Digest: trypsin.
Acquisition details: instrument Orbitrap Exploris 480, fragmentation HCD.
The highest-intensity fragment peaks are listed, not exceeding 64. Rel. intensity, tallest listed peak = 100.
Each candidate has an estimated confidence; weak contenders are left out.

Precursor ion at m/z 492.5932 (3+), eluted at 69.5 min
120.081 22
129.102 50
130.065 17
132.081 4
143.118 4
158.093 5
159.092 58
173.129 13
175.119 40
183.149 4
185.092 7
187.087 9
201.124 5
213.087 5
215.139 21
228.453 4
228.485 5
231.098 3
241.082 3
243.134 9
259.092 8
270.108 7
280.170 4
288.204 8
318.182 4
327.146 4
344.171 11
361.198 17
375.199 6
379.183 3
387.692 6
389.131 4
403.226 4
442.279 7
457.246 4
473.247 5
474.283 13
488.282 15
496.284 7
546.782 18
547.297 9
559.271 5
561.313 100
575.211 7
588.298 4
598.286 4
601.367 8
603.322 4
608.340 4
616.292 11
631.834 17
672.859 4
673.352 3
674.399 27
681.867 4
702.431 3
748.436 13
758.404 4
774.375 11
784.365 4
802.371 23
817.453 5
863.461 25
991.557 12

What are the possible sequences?
KVSEDGWISLWR (high, 99%)

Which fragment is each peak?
{"158.093": "y1-NH3", "159.092": "immonium W", "173.129": "int. IS-CO", "175.119": "y1", "201.124": "int. IS", "344.171": "y2-NH3", "361.198": "y2", "389.131": "int. SEDG", "474.283": "y3", "559.271": "b5", "561.313": "y4", "588.298": "a6", "598.286": "b6-H2O", "616.292": "b6", "674.399": "y5", "774.375": "a7", "784.365": "b7-H2O", "802.371": "b7"}

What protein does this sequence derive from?
Mitochondrial glutathione transporter SLC25A40 (SLC25A40, Q8TBP6), residues 186 to 197.

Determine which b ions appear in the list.
b5, b6 and b7.

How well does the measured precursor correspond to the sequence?
The expected m/z is 492.5929, making the error +0.6 ppm.